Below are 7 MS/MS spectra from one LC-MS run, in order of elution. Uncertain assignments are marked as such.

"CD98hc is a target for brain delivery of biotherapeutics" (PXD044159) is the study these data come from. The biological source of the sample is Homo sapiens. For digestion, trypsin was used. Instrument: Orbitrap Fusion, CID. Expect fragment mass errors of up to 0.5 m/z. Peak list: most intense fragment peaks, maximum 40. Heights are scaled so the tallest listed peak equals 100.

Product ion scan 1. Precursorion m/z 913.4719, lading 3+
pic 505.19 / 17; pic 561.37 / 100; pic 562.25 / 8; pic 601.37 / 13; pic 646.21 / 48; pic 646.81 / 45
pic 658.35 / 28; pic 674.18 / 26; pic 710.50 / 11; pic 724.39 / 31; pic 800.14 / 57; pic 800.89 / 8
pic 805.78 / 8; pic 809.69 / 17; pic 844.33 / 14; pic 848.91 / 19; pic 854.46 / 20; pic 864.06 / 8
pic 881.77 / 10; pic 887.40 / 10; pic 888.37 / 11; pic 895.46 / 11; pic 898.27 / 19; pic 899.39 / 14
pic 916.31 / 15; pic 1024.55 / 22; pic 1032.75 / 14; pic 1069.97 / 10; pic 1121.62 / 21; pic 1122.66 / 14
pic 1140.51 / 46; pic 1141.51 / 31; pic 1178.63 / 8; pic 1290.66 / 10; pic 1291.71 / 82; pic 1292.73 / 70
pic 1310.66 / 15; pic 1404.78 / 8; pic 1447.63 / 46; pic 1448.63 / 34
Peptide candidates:
* (tmt)-GENGSPGAP(ox)GAP(ox)GHP(ox)GPP(ox)GPVGPAGK(tmt) - low, 50%
* (tmt)-GENGSP(ox)GAPGAP(ox)GHP(ox)GPP(ox)GPVGPAGK(tmt) - very low, 25%
* other - very low, 25%
Fragment assignments, assuming the first:
| m/z | ion |
|---|---|
| 561.37 | y10 2+ |
| 1291.71 | y12 |
| 1292.73 | y12 iso1 |
| 800.14 | y15 2+ |
| 1447.63 | b14 |
| 1140.51 | b11 |
| 646.81 | b13-H2O 2+ or y12 2+ |
| 1448.63 | b14 iso1 |
| 724.39 | b14 2+ |
| 1141.51 | b11 iso1 |
| 658.35 | y5 |
| 674.18 | b5 |
| 1024.55 | y9 |
| 1121.62 | y10 |
| 854.46 | y7 |
| 848.91 | b17-H2O 2+ |
| 809.69 | b16 2+ |
| 1310.66 | b13 |
| 1122.66 | y10 iso1 |
| 601.37 | y4 |
| 1069.97 | b22 2+ |
| 1178.63 | y11 |
| 864.06 | y17 2+ |

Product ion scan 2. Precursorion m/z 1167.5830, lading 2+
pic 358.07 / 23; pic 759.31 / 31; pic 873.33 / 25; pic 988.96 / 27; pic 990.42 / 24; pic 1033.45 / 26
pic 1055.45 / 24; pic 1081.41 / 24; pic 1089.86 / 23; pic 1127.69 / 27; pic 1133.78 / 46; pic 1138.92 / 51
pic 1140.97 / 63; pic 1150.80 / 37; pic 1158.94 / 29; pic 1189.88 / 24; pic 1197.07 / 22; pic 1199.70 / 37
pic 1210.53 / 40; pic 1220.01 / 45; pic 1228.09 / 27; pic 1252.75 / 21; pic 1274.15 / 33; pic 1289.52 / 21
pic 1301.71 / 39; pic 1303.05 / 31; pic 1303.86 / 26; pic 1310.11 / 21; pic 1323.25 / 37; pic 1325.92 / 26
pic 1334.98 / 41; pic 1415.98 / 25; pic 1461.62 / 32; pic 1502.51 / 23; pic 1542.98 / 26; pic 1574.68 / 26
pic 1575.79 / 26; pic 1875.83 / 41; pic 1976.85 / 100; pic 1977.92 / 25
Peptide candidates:
* (tmt)-QPLSSMC(cam)PTIMVGQ(deam)DGQVR - low, 40%
* (tmt)-QPLSSMC(cam)PTIMVGQDGQ(deam)VR - very low, 5%
* other - low, 55%
Fragment assignments, assuming the first:
| m/z | ion |
|---|---|
| 1976.85 | y18 |
| 1875.83 | b15 |
| 1301.71 | y12 |
| 1461.62 | y13 |
| 988.96 | y18 2+ |
| 1033.45 | b7 |
| 1574.68 | b12 or y14-H2O |
| 1977.92 | y18 iso1 |
| 873.33 | b6 |
| 990.42 | y9 |
| 358.07 | b1 |

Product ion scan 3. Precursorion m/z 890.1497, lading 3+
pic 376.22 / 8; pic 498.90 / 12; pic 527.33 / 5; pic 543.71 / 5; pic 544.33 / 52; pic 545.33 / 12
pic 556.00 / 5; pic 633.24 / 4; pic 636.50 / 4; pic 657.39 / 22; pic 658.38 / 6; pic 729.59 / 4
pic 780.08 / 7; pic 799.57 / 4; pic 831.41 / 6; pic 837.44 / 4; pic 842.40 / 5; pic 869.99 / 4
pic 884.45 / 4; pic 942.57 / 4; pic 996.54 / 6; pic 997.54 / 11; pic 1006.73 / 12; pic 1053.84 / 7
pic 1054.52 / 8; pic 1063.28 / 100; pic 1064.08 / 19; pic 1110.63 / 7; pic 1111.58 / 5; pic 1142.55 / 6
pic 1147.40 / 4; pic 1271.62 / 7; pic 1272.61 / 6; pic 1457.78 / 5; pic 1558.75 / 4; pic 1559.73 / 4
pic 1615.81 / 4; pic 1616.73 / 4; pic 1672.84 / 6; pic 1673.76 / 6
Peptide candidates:
* (tmt)-SATGSPTPTLEWTGGPGGQLPAK(tmt) - high, 99%
Calculated mass: 2667.4274 Da | Error: -0.0 ppm | Share of listed intensity explained: 84% | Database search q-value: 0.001
Fragment assignments:
| m/z | ion |
|---|---|
| 1063.28 | b20 2+ |
| 544.33 | y3 |
| 657.39 | y4 |
| 545.33 | y3 iso1 |
| 498.90 | y8 2+ |
| 1006.73 | b19 2+ |
| 997.54 | b19-H2O 2+ |
| 376.22 | y1 |
| 1271.62 | b11 |
| 780.08 | b13 2+ |
| 1110.63 | y10 |
| 831.41 | b7 |
| 1272.61 | b11 iso1 |
| 1673.76 | b15 iso1 |
| 996.54 | y8 |
| 1142.55 | b10 |
| 658.38 | y4 iso1 |
| 1672.84 | b15 |
| 1457.78 | b12 |
| 556.00 | y10 2+ |
| 842.40 | y6 |
| 799.57 | b14-H2O 2+ |
| 1616.73 | b14 iso1 |
| 729.59 | b12 2+ |
| 1615.81 | b14 |
| 1558.75 | b13 |
| 1559.73 | b13 iso1 |
| 636.50 | b11 2+ |
| 942.57 | b18 2+ |
| 633.24 | b5 |

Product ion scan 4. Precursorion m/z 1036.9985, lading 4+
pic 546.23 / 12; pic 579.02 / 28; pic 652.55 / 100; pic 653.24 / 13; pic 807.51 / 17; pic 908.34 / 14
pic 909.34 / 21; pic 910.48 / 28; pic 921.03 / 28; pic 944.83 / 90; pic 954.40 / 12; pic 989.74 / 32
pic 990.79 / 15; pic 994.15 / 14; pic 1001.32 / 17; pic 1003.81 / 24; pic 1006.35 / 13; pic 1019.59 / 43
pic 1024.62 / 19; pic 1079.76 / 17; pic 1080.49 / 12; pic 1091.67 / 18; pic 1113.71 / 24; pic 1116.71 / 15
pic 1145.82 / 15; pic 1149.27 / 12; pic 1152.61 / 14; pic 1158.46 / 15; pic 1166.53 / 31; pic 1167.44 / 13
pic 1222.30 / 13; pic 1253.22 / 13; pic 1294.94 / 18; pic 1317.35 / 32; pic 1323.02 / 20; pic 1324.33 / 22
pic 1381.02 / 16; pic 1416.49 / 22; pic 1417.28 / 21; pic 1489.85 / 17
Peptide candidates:
* (tmt)-K(tmt)PGAGDTAFPGTGGFSATFDYQQAFGNSTGGFDGQAR selected as M+1 - very low, 35%
* (tmt)-K(tmt)PGAGDTAFPGTGGFSATFDYQ(deam)QAFGNSTGGFDGQAR - very low, 20%
* (tmt)-K(tmt)PGAGDTAFPGTGGFSATFDYQQ(deam)AFGNSTGGFDGQAR - very low, 15%
* (tmt)-K(tmt)PGAGDTAFPGTGGFSATFDYQQAFGN(deam)STGGFDGQAR - very low, 5%
* other - very low, 25%
Fragment assignments, assuming the first:
| m/z | ion |
|---|---|
| 652.55 | b9 2+ |
| 989.74 | b17 2+ |
| 1166.53 | y12 |
| 579.02 | b8 2+ |
| 910.48 | b15 2+ |
| 1113.71 | b19 2+ |
| 1416.49 | b24 2+ |
| 1024.62 | y19-H2O 2+ |
| 1489.85 | b25 2+ |
| 807.51 | y8 |
| 1381.02 | b23 2+ |
| 908.34 | y9 |
| 1167.44 | y12 iso1 |
| 954.40 | b16 2+ |
| 546.23 | y5 |

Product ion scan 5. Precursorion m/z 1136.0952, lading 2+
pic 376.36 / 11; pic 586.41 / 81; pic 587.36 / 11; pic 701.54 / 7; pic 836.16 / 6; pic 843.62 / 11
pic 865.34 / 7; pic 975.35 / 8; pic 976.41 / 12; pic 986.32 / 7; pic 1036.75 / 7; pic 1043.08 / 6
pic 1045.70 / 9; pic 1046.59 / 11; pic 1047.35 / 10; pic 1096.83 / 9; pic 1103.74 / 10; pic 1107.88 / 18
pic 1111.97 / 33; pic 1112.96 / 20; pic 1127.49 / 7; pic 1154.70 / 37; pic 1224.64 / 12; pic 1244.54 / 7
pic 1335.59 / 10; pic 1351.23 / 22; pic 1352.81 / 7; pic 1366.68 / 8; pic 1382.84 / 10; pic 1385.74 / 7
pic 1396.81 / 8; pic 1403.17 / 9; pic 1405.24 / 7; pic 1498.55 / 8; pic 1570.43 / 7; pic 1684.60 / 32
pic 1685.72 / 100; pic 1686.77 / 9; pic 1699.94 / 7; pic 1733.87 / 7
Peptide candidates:
* (tmt)-QSTQ(deam)VMAASMSAFDPLK(tmt) - low, 50%
* (tmt)-Q(deam)STQVMAASMSAFDPLK(tmt) - very low, 20%
* other - very low, 30%
Fragment assignments, assuming the first:
| m/z | ion |
|---|---|
| 1685.72 | b14 |
| 586.41 | y3 |
| 976.41 | b7 |
| 1224.64 | y9 |
| 587.36 | y3 iso1 |
| 376.36 | y1 |
| 1335.59 | b11-NH3 |
| 1686.77 | b14 iso1 |
| 1366.68 | y11 |
| 701.54 | y4 |

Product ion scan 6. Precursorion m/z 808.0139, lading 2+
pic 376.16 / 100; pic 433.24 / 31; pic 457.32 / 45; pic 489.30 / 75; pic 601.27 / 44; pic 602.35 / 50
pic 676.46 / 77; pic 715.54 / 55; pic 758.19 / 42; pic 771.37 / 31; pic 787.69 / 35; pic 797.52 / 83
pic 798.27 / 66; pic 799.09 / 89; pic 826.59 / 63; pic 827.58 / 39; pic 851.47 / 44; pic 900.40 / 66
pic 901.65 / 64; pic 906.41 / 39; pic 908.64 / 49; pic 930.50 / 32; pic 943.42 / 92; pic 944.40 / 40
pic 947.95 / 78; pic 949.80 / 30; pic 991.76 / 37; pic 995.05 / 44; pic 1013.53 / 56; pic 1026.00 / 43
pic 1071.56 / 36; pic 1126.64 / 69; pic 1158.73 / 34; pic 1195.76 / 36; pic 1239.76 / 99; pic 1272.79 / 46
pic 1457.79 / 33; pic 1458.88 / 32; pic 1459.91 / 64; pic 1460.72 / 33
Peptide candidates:
* (tmt)-LNSGLGQ(deam)LILK(tmt) - high, 99%
Calculated mass: 1614.0122 Da | Error: +0.7 ppm | Share of listed intensity explained: 45% | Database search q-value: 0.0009
Fragment assignments:
| m/z | ion |
|---|---|
| 376.16 | y1 |
| 1239.76 | b10 |
| 799.09 | prec-H2O 2+ |
| 489.30 | y2 |
| 1126.64 | b9 |
| 900.40 | b7 |
| 901.65 | y6 |
| 1013.53 | b8 |
| 715.54 | y4 |
| 602.35 | y3 |
| 1272.79 | y10 |
| 457.32 | b2 |
| 601.27 | b4 |
| 1071.56 | y8 |
| 1158.73 | y9 |
| 771.37 | b6 |

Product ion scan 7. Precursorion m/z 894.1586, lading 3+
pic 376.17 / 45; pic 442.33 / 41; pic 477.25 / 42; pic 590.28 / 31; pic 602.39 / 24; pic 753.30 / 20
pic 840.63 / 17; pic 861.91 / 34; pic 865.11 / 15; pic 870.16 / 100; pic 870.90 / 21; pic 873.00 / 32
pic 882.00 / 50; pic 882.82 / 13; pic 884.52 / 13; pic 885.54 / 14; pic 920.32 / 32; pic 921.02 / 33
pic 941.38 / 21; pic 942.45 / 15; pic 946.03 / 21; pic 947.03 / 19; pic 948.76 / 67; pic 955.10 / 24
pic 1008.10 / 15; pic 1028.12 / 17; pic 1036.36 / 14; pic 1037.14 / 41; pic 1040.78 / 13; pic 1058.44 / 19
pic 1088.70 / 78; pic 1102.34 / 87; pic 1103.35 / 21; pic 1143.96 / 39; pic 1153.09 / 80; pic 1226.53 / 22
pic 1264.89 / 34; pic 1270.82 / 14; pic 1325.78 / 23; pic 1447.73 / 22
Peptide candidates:
* (tmt)-LVPNM(ox)TPEVVGEQ(deam)VTSYLTK(tmt) - low, 55%
* (tmt)-LVPNM(ox)TPEVVGEQVTSYLTK(tmt) selected as M+1 - very low, 25%
* (tmt)-LVPN(deam)M(ox)TPEVVGEQVTSYLTK(tmt) - very low, 5%
Fragment assignments, assuming the first:
| m/z | ion |
|---|---|
| 870.16 | b14 2+ |
| 1102.34 | b18 2+ |
| 1153.09 | b19 2+ |
| 376.17 | y1 |
| 477.25 | y2 |
| 442.33 | b2 |
| 1037.14 | b17-H2O 2+ |
| 1143.96 | b19-H2O 2+ |
| 921.02 | b15 2+ |
| 590.28 | y3 |
| 1325.78 | b10 |
| 1226.53 | b9 |
| 941.38 | y6 or y15 2+ |
| 753.30 | y4 |